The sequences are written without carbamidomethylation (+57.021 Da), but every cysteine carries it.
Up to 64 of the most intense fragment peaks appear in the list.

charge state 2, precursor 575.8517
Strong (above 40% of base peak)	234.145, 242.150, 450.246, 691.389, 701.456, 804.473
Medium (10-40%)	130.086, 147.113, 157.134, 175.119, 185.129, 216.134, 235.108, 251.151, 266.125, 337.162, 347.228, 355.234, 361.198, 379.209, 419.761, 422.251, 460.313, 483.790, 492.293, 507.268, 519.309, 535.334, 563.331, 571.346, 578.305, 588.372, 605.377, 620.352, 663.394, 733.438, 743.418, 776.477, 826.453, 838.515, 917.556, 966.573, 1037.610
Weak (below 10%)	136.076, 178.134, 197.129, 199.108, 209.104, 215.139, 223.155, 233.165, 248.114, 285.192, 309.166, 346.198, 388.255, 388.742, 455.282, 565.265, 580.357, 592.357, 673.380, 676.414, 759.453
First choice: LAGAHLQLISK 99%
Modifications: none
Calculated monoisotopic mass: 1149.6870 Da
Bonds covered: 10 of 10
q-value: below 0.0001
From protein: 1-aminocyclopropane-1-carboxylate deaminase (KK1_023760, A0A151TK55)
Residues: 141-151
Precursor neutral mass: 1149.689 Da
Ion assignments: 130.086 -> y1-NH3; 147.113 -> y1; 157.134 -> a2; 185.129 -> b2; 209.104 -> AH internal; 216.134 -> y2-H2O; 223.155 -> HL-CO internal; 234.145 -> y2; 242.150 -> b3; 251.151 -> HL internal; 266.125 -> GAH internal; 337.162 -> AGAH internal; 346.198 -> b7 2+; 347.228 -> y3; 355.234 -> LQL internal; 379.209 -> HLQ internal; 419.761 -> y7 2+; 422.251 -> a5; 450.246 -> b5; 455.282 -> y8 2+; 460.313 -> y4; 483.790 -> y9 2+; 492.293 -> HLQL internal; 519.309 -> y10 2+; 535.334 -> a6; 563.331 -> b6; 571.346 -> y5-NH3; 588.372 -> y5; 663.394 -> a7; 673.380 -> b7-H2O; 691.389 -> b7; 701.456 -> y6; 776.477 -> a8; 804.473 -> b8; 838.515 -> y7; 917.556 -> b9; 966.573 -> y9; 1037.610 -> y10

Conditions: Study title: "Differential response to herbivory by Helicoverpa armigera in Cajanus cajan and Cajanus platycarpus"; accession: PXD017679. Material from Cajanus cajan was analysed. Sample details: material: leaf. Proteolysis was carried out with trypsin. Data were collected on Q Exactive HF.